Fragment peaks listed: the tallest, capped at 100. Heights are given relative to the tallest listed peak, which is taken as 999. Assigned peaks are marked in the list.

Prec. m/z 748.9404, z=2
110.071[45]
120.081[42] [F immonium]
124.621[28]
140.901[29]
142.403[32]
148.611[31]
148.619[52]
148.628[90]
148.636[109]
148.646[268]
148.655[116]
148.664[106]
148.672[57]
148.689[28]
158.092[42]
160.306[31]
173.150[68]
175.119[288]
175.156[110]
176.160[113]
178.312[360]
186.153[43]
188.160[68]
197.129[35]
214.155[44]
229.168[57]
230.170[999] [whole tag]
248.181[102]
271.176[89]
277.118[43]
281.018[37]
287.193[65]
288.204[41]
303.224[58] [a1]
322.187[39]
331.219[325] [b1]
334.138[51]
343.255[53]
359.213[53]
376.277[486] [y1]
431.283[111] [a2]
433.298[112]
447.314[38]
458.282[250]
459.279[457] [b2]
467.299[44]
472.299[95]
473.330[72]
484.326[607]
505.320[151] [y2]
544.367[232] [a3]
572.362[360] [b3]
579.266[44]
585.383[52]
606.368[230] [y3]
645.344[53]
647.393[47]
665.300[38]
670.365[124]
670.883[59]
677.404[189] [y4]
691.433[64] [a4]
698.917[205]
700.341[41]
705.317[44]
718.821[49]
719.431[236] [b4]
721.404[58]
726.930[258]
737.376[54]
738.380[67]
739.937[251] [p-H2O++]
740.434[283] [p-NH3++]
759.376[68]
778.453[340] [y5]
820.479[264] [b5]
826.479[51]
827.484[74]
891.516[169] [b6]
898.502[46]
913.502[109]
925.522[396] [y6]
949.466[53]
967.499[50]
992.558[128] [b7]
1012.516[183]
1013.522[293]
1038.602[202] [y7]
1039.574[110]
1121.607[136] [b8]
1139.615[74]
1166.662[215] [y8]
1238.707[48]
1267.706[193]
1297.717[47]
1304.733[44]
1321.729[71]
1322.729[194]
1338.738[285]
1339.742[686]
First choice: [+229.1629]-TQLFTATEK[+229.1629], probability 99%
PTMs: a TMT 6/10/11-plex tag on the N-terminus and a TMT 6/10/11-plex tag on K9
Measured neutral mass: 1495.866 Da
Order taken from the database: none

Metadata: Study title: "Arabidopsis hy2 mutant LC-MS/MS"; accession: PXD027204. Sample from Arabidopsis thaliana. Sample conditions: strain: Col-4; material: seedlings; genotype: wild type; medium: half-strength Murashige and Skoog, 1% sucrose, agar; fraction: 5. Cleavage enzyme: trypsin. Note that the data were acquired on Orbitrap Fusion Lumos with HCD fragmentation.